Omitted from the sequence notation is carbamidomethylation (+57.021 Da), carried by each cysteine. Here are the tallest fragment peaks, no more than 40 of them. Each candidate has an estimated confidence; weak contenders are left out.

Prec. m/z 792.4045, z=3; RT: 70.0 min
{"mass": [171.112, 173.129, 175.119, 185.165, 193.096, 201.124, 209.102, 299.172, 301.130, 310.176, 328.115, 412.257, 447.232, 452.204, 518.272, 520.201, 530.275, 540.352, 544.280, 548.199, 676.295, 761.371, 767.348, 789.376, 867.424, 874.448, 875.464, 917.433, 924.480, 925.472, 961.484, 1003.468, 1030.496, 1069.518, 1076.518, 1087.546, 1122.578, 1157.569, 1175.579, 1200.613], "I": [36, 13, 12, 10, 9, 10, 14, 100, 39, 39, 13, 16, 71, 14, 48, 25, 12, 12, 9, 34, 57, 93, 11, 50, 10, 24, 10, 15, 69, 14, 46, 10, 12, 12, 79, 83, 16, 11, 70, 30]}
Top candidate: AVQLKPDDGYIVDSLGWAHYK, 99%
Modified residues: none
Formula: C110H163N27O32
Theoretical neutral mass: 2374.1957 Da
Bond coverage: 14 of 20
Observed mass: 2374.192 Da
Order taken from the database: A1-V2, P6-G9, G16-W17, Y20-K21
Annotated peaks:
- b(2), 171.112
- int(SL-CO), 173.129
- int(SL), 201.124
- int(AH), 209.102
- b(3), 299.172
- int(HY), 301.130
- y(2), 310.176
- int(PDD), 328.115
- b(4), 412.257
- y(3), 447.232
- int(GWAH), 452.204
- y(4), 518.272
- b(5), 540.352
- b(10)++, 544.280
- int(PDDGY), 548.199
- y(6), 761.371
- y(7), 874.448
- b(9), 924.480
- y(8), 961.484
- y(18)-NH3++, 1030.496
- b(10)-H2O, 1069.518
- y(9), 1076.518
- b(10), 1087.546
- y(10)-H2O, 1157.569
- y(10), 1175.579
- b(11), 1200.613

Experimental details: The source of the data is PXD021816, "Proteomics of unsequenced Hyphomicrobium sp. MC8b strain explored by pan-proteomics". Organism: Hyphomicrobium sp. MC8b. Sample details: strain: MC8b; material: cells; medium: mineral minimal medium; time: exponential phase; genome: PRJEB40967. Protein digestion was performed with trypsin. Analysis was carried out on Q Exactive HF.